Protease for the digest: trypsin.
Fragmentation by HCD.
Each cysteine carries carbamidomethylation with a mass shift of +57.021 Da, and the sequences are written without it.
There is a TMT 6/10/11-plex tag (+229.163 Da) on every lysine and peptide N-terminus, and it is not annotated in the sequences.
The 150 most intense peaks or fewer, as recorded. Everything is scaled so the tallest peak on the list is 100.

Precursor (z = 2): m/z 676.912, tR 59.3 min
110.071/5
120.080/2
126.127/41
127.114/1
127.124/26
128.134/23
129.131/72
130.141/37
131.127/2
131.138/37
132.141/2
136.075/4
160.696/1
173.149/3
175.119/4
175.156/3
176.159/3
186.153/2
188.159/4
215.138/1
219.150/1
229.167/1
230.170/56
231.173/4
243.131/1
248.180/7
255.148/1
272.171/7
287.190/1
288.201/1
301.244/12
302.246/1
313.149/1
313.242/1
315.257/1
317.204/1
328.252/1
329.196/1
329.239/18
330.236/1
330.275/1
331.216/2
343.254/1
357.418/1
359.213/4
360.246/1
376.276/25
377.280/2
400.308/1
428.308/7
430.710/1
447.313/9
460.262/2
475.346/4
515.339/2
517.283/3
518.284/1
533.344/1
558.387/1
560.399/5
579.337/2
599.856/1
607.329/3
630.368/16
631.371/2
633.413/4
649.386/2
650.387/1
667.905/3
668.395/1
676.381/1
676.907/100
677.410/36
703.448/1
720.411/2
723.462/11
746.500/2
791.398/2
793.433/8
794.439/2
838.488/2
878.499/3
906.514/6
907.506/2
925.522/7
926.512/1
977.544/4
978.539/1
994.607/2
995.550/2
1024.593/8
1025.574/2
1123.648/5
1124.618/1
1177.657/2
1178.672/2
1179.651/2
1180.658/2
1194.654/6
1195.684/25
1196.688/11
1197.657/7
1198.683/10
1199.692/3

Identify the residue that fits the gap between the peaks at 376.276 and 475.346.
The interval measures 99.070 and matches valine (V), residue mass 99.068.

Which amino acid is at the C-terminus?
Lysine (K)

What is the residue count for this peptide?
Number of residues: 8.

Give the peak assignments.
376.276 is y1+, 475.346 is y2+, 633.413 is y4+, 746.500 is y5+, 994.607 is y7+, 359.213 is b1+, 460.262 is b2+, 607.329 is b3+, 720.411 is b4+, 977.544 is b7+, 558.387 is y3-H2O+, 331.216 is a1+, 579.337 is a3+, 667.905 is precursor-H2O++, 668.395 is precursor-NH3++, 120.080 is immonium F, 230.170 is tag ion, 126.127 is reporter ion, 127.124 is reporter ion, 128.134 is reporter ion, 129.131 is reporter ion, 130.141 is reporter ion, 131.138 is reporter ion, 132.141 is reporter ion 13C, 231.173 is tag ion 13C, 377.280 is y1+ 13C, 978.539 is b7+ 13C

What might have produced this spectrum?
ETFLGTVK
Confidence: 0.98

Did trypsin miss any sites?
The peptide contains none.